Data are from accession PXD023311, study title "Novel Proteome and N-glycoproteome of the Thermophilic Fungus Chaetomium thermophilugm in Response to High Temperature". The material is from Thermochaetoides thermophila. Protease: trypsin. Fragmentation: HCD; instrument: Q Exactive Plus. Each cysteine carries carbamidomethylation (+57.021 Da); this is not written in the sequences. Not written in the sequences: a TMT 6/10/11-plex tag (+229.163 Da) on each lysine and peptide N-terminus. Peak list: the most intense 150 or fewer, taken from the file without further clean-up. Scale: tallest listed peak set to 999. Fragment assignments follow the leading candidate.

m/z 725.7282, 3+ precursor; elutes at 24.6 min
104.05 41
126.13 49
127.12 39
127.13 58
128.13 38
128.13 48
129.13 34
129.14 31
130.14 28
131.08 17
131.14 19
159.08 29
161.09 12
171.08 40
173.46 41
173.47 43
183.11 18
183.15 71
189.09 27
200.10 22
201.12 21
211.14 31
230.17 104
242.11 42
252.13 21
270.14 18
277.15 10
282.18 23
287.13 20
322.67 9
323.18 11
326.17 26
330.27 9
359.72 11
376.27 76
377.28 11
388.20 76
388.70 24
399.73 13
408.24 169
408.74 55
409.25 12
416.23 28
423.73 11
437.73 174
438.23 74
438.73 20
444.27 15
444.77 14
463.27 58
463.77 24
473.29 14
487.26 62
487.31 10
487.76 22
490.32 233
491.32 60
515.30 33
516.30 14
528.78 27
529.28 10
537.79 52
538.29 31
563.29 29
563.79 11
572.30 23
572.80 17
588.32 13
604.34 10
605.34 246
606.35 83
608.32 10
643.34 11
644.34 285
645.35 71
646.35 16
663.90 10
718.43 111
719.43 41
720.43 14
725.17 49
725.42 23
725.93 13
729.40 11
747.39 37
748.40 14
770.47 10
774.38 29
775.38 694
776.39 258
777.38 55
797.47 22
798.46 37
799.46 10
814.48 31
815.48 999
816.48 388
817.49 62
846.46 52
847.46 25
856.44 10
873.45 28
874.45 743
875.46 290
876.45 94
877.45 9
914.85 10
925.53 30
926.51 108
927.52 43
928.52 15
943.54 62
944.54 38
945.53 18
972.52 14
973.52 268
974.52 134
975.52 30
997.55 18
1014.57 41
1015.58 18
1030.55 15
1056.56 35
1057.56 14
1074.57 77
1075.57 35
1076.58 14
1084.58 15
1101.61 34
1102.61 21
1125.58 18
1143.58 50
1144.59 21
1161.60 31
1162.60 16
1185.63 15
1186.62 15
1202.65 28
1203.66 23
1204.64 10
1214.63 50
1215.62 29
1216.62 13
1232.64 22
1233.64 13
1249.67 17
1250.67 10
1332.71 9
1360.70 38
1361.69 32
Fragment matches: 104.05 Imm-M, 126.13 reporter, 127.12 reporter, 127.13 reporter, 128.13 reporter, 128.13 reporter, 129.13 reporter, 129.14 reporter, 130.14 reporter, 131.08 int(SA-CO), 131.14 reporter, 159.08 int(SA), 161.09 int(TS-CO), 171.08 int(TS-H2O), 183.11 int(VT-H2O), 183.15 int(PL-CO), 189.09 int(TS), 200.10 int(AQ), 201.12 int(VT), 211.14 int(PL), 230.17 tag ion, 287.13 int(SAQ), 326.17 int(PLD), 359.72 y4++, 376.27 y1, 377.28 y1 iso1, 399.73 y5-NH3++, 408.24 y5++, 408.74 y5++ iso1, 409.25 y5++ iso2, 416.23 b2, 463.27 y6-H2O++, 463.77 y6-H2O++ iso1, 473.29 y2-NH3, 487.31 a3, 490.32 y2, 491.32 y2 iso1, 515.30 b3, 516.30 b3 iso1, 588.32 y3-NH3, 605.34 y3, 606.35 y3 iso1, 644.34 b4, 645.35 b4 iso1, 646.35 b4 iso2, 718.43 y4, 719.43 y4 iso1, 720.43 y4 iso2, 747.39 a5, 748.40 a5 iso1, 775.38 b5, 776.39 b5 iso1, 777.38 b5 iso2, 797.47 y5-H2O, 798.46 y5-NH3, 799.46 y5-NH3 iso1, 815.48 y5, 816.48 y5 iso1, 817.49 y5 iso2, 846.46 a6, 847.46 a6 iso1, 856.44 b6-H2O, 874.45 b6, 875.46 b6 iso1, 876.45 b6 iso2, 877.45 b6 iso3, 925.53 y6-H2O, 926.51 y6-NH3, 927.52 y6-NH3 iso1, 928.52 y6-NH3 iso2, 943.54 y6, 944.54 y6 iso1, 973.52 b7, 974.52 b7 iso1, 975.52 b7 iso2, 997.55 y7-NH3, 1014.57 y7, 1015.58 y7 iso1, 1056.56 b8-H2O, 1057.56 b8-H2O iso1, 1074.57 b8, 1075.57 b8 iso1, 1076.58 b8 iso2, 1084.58 y8-NH3, 1101.61 y8, 1102.61 y8 iso1, 1143.58 b9-H2O, 1144.59 b9-H2O iso1, 1161.60 b9, 1162.60 b9 iso1, 1185.63 y9-NH3, 1186.62 y9-NH3 iso1, 1202.65 y9, 1203.66 y9 iso1, 1204.64 a10, 1214.63 b10-H2O, 1215.62 b10-H2O iso1, 1216.62 b10-H2O iso2, 1232.64 b10, 1233.64 b10 iso1, 1332.71 a11, 1360.70 b11
ID: GEVEMVVTSAQPLDNK (99%)
Chemical formula: C88[13C]8H161N21[15N]2O31S; Theoretical neutral mass: 2174.1659 Da; Cleavages seen: 14 of 15; Source protein: ATP synthase subunit 5, mitochondrial (CTHT_0005850, G0RY90); Protein positions: 147-162; Protein's organism: Chaetomium thermophilum; Precursor neutral mass: 2174.163 Da; Order taken from the database: G1-E2